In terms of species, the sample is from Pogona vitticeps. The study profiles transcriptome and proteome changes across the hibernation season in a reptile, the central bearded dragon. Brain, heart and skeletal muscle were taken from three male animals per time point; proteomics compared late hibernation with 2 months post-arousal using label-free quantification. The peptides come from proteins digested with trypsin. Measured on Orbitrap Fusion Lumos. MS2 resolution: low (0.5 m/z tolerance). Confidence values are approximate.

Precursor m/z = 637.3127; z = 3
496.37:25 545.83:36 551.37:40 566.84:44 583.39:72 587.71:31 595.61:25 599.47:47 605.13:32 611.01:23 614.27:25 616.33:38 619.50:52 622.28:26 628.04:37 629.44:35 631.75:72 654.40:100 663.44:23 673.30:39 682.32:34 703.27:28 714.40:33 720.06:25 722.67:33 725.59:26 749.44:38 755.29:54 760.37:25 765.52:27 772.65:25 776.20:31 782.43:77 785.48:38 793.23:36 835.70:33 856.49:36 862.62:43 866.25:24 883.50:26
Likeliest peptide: KVLAEDEANGTQASYASR
Estimated confidence: almost certain
Formula: C79H128N24O31
Calculated monoisotopic mass: 1908.9177 Da
Mass error: -0.8 ppm
Explained intensity: 27%
Bonds covered: 7 of 17
Source protein: CAP-Gly domain-containing linker protein 1 isoform X1 (CLIP1, A0ABM5F1S2)
Protein positions: 129-146
Taxon: Pogona vitticeps
Observed mass: 1908.916 Da
Order not shown by the fragments: K1-D6, E7-A8, N9-G10, Y15-R18
Peak assignments:
* 496.37 = y4
* 583.39 = y5
* 628.04 = y12++
* 654.40 = y6
* 782.43 = y7
* 785.48 = b7 or y15++
* 856.49 = b8
* 883.50 = y8